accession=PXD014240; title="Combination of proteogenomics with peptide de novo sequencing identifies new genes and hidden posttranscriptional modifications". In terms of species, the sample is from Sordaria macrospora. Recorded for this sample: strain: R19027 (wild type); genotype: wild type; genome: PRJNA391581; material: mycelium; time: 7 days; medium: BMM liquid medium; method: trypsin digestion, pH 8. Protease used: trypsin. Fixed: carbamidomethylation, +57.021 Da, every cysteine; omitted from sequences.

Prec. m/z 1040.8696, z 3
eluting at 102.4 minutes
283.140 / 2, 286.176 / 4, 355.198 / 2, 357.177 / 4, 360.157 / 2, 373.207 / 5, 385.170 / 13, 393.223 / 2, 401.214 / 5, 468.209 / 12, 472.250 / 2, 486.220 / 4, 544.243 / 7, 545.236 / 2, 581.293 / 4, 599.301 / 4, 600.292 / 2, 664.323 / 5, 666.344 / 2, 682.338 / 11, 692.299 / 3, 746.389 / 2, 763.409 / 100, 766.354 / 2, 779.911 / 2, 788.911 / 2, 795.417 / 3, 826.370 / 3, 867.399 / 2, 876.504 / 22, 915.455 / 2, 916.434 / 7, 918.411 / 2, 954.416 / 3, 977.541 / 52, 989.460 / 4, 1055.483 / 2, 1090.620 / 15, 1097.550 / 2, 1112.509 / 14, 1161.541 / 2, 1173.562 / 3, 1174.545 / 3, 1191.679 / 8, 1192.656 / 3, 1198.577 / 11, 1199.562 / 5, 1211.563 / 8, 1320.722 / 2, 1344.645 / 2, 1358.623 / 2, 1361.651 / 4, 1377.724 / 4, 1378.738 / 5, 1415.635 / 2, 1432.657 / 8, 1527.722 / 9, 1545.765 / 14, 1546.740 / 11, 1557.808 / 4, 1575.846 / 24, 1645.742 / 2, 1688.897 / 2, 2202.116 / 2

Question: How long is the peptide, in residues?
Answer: 30 amino acid residues.

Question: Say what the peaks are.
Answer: y3 at 393.223 | y6 at 666.344 | y7 at 763.409 | y8 at 876.504 | y9 at 977.541 | y10 at 1090.620 | y11 at 1191.679 | y12 at 1320.722 | y13 at 1377.724 | y15 at 1575.846 | y16 at 1688.897 | b3 at 286.176 | b4 at 373.207 | b9 at 916.434 | b12 at 1198.577 | b13 at 1361.651 | b14 at 1432.657 | b15 at 1545.765 | y7-NH3 at 746.389 | y15-H2O at 1557.808 | y15-NH3^2+ at 779.911 | b4-H2O at 355.198 | b14-NH3 at 1415.635 | b15-H2O at 1527.722 | int. PNA at 283.140 | int. PFD at 360.157 | int. PTGE at 385.170 | int. PTGET at 486.220 | int. PSPFD at 544.243 | int. PTGETL at 599.301 | y13 M+1 at 1378.738

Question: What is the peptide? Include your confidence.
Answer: TALSPSPFDPNAYALPTGETLTLPSSVAFR (almost certain)
Looks chimeric with: LCDFGVSGELVNSVADTFVGTSTYMAPER, 3+, precursor 1041.48. Ions: y3 at 401.214 | y4 at 472.250 | y6 at 766.354 | y7 at 867.399 | y9 at 1055.483 | y10 at 1112.509 | y15 at 1645.742